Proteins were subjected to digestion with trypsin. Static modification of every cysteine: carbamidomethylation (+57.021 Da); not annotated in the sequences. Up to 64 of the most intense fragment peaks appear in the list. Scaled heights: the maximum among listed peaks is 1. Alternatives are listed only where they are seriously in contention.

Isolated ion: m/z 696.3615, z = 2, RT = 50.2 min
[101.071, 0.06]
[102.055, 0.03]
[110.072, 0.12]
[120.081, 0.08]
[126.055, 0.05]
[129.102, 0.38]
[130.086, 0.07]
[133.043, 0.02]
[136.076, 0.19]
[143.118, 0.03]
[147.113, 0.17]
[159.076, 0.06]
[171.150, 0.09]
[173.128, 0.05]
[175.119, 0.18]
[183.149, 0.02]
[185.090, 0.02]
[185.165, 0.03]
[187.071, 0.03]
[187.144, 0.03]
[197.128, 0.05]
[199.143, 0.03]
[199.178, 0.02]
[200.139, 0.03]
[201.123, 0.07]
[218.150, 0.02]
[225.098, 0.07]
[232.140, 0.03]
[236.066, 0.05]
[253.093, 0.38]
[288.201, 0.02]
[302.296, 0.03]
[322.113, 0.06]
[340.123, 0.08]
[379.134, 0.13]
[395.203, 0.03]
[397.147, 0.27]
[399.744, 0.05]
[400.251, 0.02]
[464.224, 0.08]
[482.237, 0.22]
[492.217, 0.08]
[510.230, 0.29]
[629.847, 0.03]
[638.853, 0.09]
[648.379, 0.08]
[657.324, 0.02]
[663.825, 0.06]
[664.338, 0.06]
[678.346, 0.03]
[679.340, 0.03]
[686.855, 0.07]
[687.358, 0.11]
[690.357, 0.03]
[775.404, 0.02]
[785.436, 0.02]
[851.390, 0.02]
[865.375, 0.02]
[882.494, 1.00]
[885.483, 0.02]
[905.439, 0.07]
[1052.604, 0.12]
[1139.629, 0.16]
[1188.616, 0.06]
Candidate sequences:
#1 DHSGIPHGGFVIR [99%]
Modifications: none
Chemical formula: C62H94N20O17
Calculated mass: 1390.7106 Da
Matched intensity: 61%
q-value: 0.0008
Explained peaks:
m/z 175.12: y1
m/z 288.20: y2
m/z 648.38: y6
m/z 785.44: y7
m/z 882.49: y8
m/z 1052.60: y10
m/z 1139.63: y11
m/z 638.85: y12^2
m/z 253.09: b2
m/z 340.12: b3
m/z 397.15: b4
m/z 510.23: b5
m/z 629.85: y12-18^2
m/z 322.11: b3-18
m/z 379.13: b4-18
m/z 492.22: b5-18
m/z 225.10: a2
m/z 482.24: a5
m/z 687.36: precursor-18^2
m/z 395.20: int(HSGI)
m/z 110.07: imm(H)
m/z 120.08: imm(F)